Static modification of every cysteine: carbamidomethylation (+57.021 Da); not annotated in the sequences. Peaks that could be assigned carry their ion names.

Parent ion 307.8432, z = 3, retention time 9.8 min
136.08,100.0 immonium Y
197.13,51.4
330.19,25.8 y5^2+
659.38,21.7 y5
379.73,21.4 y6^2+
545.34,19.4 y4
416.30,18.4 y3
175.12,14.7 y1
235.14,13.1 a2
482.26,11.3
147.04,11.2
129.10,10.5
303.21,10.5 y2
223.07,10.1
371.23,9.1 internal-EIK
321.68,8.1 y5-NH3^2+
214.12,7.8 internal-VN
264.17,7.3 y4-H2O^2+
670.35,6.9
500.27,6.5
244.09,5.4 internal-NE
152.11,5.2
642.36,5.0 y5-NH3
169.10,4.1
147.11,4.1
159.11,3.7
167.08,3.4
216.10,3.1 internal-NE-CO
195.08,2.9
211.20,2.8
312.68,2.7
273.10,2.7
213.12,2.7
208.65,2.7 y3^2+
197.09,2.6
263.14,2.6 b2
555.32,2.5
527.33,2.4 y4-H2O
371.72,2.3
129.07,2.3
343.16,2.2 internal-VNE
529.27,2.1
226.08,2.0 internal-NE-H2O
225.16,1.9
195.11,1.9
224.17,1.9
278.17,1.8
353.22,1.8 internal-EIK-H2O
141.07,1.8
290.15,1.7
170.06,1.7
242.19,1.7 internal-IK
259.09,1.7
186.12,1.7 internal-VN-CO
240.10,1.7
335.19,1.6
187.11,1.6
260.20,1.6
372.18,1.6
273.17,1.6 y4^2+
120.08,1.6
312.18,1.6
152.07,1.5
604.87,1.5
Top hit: YVNEIKR, probability 0.99
Elemental formula: C41H68N12O12 | Calculated mass: 920.5080 Da | Precursor error: -0.2 ppm

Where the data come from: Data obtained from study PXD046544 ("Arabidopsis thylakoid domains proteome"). The sample derives from Arabidopsis thaliana. Digestion protease: trypsin. MS2 spectra: HCD, acquired on Q Exactive.